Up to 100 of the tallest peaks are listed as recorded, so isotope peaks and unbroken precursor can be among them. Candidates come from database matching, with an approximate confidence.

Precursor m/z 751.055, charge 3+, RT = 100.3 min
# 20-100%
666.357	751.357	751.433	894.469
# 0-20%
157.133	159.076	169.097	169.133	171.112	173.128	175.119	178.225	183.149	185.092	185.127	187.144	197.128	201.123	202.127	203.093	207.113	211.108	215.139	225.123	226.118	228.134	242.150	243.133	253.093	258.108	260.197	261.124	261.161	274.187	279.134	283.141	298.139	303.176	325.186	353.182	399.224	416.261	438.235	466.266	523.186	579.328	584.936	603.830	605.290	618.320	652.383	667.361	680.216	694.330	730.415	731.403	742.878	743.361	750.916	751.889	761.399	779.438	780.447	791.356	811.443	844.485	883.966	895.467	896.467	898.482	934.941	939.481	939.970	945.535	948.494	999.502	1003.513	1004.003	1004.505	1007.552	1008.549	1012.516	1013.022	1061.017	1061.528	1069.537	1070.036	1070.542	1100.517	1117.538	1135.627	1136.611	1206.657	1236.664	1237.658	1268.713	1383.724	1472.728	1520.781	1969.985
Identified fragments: 175.119 (y1), 211.108 (b2-NH3), 228.134 (b2), 303.176 (y2), 416.261 (y3), 579.328 (y4), 666.357 (y5), 667.361 (y5 isotope), 779.438 (y6), 780.447 (y6 isotope), 883.966 (y14++), 894.469 (y7), 895.467 (y7 isotope), 896.467 (y7 2nd isotope), 939.481 (y15-H2O++), 939.970 (y15-NH3++), 948.494 (y15++), 1003.513 (y16-H2O++), 1004.003 (y16-NH3++), 1004.505 (y16-NH3++ isotope), 1007.552 (y8), 1008.549 (y8 isotope), 1012.516 (y16++), 1013.022 (y16++ isotope), 1061.017 (y17-NH3++), 1061.528 (y17-NH3++ isotope), 1069.537 (y17++), 1070.036 (y17++ isotope), 1070.542 (y17++ 2nd isotope), 1236.664 (y10), 1237.658 (y10 isotope), 1383.724 (y11), 1472.728 (b12), 1520.781 (y12)
Top hit: LNQQ[Deamidated]FVHFTQLDLSYLQR (prob. 75%); else LNQ[Deamidated]QFVHFTQLDLSYLQR (prob. 20%)
The doubt is over which residue is modified.

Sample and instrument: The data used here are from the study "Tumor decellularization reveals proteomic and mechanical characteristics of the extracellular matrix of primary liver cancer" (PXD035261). The material is from Homo sapiens. Peptides were produced with trypsin as the protease. Acquired on Orbitrap Fusion Lumos with HCD.